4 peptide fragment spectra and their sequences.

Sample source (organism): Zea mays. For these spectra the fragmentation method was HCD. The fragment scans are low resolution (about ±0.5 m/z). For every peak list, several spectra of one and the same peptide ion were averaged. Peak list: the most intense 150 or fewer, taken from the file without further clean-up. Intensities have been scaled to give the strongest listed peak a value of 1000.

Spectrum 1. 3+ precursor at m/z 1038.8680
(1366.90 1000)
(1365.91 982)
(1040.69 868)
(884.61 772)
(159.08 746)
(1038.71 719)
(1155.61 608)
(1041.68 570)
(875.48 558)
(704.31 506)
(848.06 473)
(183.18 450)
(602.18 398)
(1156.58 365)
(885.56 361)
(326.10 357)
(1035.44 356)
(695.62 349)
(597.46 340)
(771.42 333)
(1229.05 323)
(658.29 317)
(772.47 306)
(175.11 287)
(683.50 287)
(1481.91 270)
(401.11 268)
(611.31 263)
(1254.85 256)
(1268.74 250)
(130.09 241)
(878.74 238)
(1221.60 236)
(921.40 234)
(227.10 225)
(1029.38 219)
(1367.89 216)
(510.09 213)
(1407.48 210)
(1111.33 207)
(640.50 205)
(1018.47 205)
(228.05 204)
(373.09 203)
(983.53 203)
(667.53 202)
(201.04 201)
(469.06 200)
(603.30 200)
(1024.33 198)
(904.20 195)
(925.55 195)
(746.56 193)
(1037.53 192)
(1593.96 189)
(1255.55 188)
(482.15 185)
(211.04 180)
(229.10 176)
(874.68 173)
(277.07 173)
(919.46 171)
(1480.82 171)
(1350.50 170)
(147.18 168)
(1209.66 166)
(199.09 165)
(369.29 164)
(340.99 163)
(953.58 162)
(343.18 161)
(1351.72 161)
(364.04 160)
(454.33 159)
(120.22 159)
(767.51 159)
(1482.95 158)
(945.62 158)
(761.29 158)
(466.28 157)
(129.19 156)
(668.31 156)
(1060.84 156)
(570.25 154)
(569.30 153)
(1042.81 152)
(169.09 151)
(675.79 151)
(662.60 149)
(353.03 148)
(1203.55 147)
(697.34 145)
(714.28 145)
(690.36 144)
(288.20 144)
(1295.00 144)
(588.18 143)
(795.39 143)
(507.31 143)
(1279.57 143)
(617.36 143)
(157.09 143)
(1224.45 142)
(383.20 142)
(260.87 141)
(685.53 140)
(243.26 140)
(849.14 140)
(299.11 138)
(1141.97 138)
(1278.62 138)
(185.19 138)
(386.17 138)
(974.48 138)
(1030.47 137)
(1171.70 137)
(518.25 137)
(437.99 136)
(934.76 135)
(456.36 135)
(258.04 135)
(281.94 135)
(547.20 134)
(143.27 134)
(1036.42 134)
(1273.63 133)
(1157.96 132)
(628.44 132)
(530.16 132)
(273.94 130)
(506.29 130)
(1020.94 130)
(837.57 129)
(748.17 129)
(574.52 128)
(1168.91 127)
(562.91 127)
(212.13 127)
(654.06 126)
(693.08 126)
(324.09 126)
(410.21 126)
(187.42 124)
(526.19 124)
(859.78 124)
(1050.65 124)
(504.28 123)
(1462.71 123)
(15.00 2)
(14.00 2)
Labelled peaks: y1-H2O = 157.09; immonium W = 159.08; y1 = 175.11; y2 = 288.20; b9 2+ = 518.25; b4 = 526.19; b10 2+ = 611.31; b11 2+ = 675.79; b12 2+ = 704.31; y6 = 772.47; y7 = 885.56; b8 = 921.40; b9-NH3 = 1018.47; b9 = 1035.44; b9 iso1 = 1036.42; y9 = 1041.68; y9 iso1 = 1042.81; b10-H2O = 1203.55; b10 = 1221.60; b22 2+ = 1229.05; b11 = 1350.50; y12 = 1366.90; y12 iso1 = 1367.89; y13 = 1481.91; y13 iso1 = 1482.95
Likeliest peptide: WPEIHGSNNWEGLLDPIDGVLLQ(deam)ELIR
Conf.: 0.95

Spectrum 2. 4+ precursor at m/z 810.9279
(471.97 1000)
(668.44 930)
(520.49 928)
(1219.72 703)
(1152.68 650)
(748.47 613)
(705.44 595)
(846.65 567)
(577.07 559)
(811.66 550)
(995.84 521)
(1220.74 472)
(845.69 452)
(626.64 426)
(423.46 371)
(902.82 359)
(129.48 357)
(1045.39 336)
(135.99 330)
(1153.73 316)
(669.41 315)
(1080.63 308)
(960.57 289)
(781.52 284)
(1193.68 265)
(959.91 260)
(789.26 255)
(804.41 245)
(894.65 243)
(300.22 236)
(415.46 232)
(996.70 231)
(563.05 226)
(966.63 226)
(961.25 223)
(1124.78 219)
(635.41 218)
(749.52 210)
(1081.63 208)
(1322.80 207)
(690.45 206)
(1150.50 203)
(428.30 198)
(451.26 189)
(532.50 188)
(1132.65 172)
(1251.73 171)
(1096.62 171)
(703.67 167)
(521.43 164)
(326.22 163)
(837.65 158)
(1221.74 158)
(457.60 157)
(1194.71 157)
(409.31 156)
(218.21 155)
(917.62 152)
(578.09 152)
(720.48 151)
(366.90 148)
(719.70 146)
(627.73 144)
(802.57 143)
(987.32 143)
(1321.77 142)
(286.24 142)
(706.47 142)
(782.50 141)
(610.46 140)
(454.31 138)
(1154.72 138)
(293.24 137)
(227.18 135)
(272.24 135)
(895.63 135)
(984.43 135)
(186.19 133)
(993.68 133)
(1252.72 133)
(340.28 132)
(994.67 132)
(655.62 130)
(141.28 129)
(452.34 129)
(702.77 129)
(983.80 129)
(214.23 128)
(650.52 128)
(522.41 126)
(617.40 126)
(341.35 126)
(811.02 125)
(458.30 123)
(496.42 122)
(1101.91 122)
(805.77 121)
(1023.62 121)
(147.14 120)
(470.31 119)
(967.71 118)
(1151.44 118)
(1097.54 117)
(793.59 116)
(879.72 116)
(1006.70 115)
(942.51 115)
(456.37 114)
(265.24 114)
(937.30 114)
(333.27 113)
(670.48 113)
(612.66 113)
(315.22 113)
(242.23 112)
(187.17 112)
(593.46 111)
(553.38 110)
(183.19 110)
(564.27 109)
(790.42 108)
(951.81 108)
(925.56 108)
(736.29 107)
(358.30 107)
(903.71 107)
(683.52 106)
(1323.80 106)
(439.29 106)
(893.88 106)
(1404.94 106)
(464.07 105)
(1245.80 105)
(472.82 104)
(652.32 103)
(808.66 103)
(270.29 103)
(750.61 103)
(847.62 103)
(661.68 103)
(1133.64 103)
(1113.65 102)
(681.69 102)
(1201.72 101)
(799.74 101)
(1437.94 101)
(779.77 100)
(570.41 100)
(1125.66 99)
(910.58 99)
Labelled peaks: y1 = 147.14; y2 = 218.21; a2 = 265.24; b2 = 293.24; y3-H2O = 315.22; y3 = 333.27; b7 2+ = 423.46; y4 = 470.31; b8 2+ = 471.97; b9 2+ = 520.49; y5-H2O = 553.38; b10 2+ = 577.07; b5-H2O = 617.40; b11 2+ = 626.64; b5 = 635.41; y6 = 668.44; y6 iso1 = 669.41; b13 2+ = 719.70; b6 = 748.47; b6 iso1 = 749.52; y7 = 781.52; y7 iso1 = 782.50; y15 2+ = 789.26; b7 or y16 2+ = 845.69; y8 = 894.65; y8 iso1 = 895.63; y17 2+ = 902.82; b8-NH3 = 925.56; b8 = 942.51; y9 = 993.68; y19 2+ = 995.84; y20 2+ = 1045.39; y21 2+ = 1101.91; b21 2+ = 1124.78; y22 2+ = 1150.50; b10 = 1152.68; b10 iso1 = 1153.73; y11-H2O = 1201.72; y11 = 1219.72; y11 iso1 = 1220.74; b11 = 1251.73; b11 iso1 = 1252.72; b12 = 1322.80; b12 iso1 = 1323.80; y13 = 1404.94
Likeliest peptide: YEADRLPPPLVADLNGDGKPEVLLPTHDAK
Conf.: 0.99

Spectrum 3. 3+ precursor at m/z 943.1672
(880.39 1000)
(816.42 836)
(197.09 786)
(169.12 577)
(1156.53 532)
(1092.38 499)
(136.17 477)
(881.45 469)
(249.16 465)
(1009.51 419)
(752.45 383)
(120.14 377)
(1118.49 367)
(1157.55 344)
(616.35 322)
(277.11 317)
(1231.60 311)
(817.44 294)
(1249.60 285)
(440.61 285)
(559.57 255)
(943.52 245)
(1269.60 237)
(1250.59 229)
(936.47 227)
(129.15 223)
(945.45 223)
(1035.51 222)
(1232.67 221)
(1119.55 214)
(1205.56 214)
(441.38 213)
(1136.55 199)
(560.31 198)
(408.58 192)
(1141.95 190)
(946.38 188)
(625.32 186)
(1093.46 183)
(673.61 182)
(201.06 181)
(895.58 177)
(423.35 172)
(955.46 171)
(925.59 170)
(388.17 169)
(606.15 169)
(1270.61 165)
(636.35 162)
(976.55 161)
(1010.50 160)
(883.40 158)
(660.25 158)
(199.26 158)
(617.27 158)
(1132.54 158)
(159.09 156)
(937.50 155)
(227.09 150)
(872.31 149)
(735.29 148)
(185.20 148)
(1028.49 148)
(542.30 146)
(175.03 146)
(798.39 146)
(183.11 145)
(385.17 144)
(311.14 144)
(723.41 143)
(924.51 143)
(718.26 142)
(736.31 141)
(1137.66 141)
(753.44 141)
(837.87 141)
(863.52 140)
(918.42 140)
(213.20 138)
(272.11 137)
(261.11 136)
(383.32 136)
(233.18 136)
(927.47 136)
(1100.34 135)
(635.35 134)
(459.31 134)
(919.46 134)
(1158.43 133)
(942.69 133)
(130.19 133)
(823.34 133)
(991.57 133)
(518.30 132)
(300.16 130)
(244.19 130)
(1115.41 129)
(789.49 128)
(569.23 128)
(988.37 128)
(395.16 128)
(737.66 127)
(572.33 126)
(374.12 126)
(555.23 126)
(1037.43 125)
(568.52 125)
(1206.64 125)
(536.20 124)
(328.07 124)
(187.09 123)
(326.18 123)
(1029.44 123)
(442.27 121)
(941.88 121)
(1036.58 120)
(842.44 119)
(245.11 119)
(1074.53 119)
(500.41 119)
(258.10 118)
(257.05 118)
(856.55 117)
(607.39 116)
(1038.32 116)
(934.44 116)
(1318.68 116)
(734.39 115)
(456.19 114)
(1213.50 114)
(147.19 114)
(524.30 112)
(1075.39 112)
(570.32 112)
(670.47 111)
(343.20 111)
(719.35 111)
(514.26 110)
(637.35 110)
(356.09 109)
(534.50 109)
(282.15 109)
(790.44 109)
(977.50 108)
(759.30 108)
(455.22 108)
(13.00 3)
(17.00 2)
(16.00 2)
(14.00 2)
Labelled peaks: immonium F = 120.14; immonium Y = 136.17; y1 = 147.19; a2 = 249.16; y2-NH3 = 258.10; b2 = 277.11; y3 = 388.17; b5 = 536.20; b12-H2O 2+ = 616.35; b12 2+ = 625.32; b6 or y10 2+ = 635.35; y5 = 636.35; b14 2+ = 723.41; b8 = 823.34; y7 = 880.39; y7 iso1 = 881.45; b9-H2O = 918.42; b9 = 936.47; b9 iso1 = 937.50; y8 = 1009.51; y8 iso1 = 1010.50; b10 = 1035.51; b10 iso1 = 1036.58; b11-H2O = 1118.49; b11-H2O iso1 = 1119.55; b11 = 1136.55; b11 iso1 = 1137.66; y9 = 1156.53; y9 iso1 = 1157.55; b12-H2O = 1231.60; b12-H2O iso1 = 1232.67; b12 = 1249.60; b12 iso1 = 1250.59; y10 = 1269.60; y10 iso1 = 1270.61
Likeliest peptide: YIGSDVTSLVTLPVIIFEPM(ox)TM(ox)LQK
Conf.: 0.99

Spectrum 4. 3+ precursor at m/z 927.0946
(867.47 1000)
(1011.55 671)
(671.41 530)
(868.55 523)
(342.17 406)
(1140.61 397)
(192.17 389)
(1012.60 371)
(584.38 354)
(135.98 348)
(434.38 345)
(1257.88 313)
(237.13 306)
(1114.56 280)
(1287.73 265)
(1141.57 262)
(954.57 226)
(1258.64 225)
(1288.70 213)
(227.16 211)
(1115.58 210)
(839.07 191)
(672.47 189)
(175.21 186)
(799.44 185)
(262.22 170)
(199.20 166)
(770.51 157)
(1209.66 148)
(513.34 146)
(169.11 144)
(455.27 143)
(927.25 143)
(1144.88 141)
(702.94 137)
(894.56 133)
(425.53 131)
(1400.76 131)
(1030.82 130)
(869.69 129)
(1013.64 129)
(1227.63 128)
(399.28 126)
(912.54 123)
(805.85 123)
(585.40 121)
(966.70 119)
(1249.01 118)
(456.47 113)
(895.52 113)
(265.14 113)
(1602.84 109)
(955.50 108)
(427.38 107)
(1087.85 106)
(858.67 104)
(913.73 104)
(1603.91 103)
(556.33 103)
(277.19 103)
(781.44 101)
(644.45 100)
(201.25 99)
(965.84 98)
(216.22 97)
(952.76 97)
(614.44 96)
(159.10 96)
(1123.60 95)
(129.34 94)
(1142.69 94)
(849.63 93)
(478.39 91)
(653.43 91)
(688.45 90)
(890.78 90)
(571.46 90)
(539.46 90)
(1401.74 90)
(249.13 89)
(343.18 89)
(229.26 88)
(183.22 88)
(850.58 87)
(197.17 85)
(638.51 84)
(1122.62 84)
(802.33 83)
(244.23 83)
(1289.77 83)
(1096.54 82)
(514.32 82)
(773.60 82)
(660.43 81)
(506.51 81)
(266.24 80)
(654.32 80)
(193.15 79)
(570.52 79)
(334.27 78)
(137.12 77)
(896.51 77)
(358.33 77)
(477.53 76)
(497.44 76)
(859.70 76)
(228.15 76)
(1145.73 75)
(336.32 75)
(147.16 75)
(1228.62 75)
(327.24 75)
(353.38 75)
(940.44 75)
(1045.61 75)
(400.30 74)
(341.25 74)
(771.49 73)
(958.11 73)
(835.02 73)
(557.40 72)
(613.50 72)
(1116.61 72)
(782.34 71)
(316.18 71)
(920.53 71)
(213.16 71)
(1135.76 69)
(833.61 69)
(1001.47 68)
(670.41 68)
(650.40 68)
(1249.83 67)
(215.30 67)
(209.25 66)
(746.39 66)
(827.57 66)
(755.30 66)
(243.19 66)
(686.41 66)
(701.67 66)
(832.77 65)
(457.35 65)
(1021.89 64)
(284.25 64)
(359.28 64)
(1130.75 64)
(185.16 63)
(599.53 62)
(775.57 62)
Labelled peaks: immonium Y = 135.98; y1 = 175.21; a2 = 237.13; y2-H2O = 244.23; y2 = 262.22; b2 = 265.14; a3 = 334.27; y6 2+ = 336.32; y3 = 399.28; y8 2+ = 434.38; y10 2+ = 506.51; y4 = 513.34; y5 = 584.38; y5 iso1 = 585.40; y12 2+ = 644.45; y6-H2O = 653.43; y6 = 671.41; y6 iso1 = 672.47; y7 = 770.51; y7 iso1 = 771.49; y16 2+ = 858.67; y8 = 867.47; y8 iso1 = 868.55; y9 = 954.57; y9 iso1 = 955.50; y18 2+ = 966.70; y10 = 1011.55; y10 iso1 = 1012.60; y20 2+ = 1087.85; y11-H2O = 1122.62; y11-NH3 = 1123.60; y11 = 1140.61; y11 iso1 = 1141.57; y22 2+ = 1209.66; y23 2+ = 1257.88; y12 = 1287.73; y12 iso1 = 1288.70; y13 = 1400.76; y13 iso1 = 1401.74; y15 = 1602.84; y15 iso1 = 1603.91
Likeliest peptide: YTPEDLESQ(deam)LSDLFEGSPVSANHSR
Conf.: 0.98